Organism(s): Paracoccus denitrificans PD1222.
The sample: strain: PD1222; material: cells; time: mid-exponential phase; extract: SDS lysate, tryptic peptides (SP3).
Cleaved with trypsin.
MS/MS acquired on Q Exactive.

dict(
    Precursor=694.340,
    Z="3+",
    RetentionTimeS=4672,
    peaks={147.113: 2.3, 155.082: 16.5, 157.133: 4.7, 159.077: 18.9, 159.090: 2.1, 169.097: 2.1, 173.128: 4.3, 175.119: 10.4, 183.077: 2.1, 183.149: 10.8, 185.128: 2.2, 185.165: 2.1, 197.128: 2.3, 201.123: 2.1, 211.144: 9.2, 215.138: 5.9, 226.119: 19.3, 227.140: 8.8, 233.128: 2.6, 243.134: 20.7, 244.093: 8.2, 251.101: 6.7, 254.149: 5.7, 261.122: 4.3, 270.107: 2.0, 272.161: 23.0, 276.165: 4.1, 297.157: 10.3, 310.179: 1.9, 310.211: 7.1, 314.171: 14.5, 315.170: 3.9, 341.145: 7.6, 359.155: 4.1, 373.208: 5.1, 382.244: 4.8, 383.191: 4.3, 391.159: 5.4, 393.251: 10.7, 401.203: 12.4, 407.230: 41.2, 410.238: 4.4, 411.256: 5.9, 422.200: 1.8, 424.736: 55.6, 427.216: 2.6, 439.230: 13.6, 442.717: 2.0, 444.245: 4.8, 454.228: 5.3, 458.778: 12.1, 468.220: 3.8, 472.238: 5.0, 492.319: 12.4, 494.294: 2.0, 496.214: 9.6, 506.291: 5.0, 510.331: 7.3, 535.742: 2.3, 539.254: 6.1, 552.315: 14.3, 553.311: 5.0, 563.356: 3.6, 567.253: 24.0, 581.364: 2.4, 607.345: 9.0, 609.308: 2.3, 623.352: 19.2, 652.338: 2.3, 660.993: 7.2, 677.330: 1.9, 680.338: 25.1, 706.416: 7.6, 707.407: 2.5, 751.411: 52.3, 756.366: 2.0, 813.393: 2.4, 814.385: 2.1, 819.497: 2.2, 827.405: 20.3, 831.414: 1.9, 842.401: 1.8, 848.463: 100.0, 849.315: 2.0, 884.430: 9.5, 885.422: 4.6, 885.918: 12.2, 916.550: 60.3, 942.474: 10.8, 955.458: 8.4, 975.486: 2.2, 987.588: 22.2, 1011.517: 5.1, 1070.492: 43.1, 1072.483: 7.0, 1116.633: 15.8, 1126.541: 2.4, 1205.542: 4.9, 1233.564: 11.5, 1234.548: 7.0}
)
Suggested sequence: AADTHALFGADYPGAALYTR (0.99)
Calculated mass: 2080.0014 Da | Explained intensity: 51% | Bonds covered: 15 of 19 | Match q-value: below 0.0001 | Precursor neutral mass: 2079.998 Da
Fragment matches:
y1 175.119
y2 276.165
y3 439.230
y4 552.315
y5 623.352
y7 751.411
y8 848.463
y8++ 424.736
y9 1011.517
b4 359.155
b5 496.214
b6 567.253
b7 680.338
b8 827.405
b9 884.430
b9++ 442.717
b10 955.458
b11 1070.492
b12 1233.564
y3-NH3 422.200
b4-H2O 341.145
a5 468.220
a6 539.254
a7 652.338
internal PG 155.082
internal AL-CO 157.133
internal AL 185.128
internal PGA 226.119
internal YP-CO 233.128
internal GAD 244.093
internal YP 261.122
internal PGAA 297.157
internal FGAD 391.159
internal PGAAL 410.238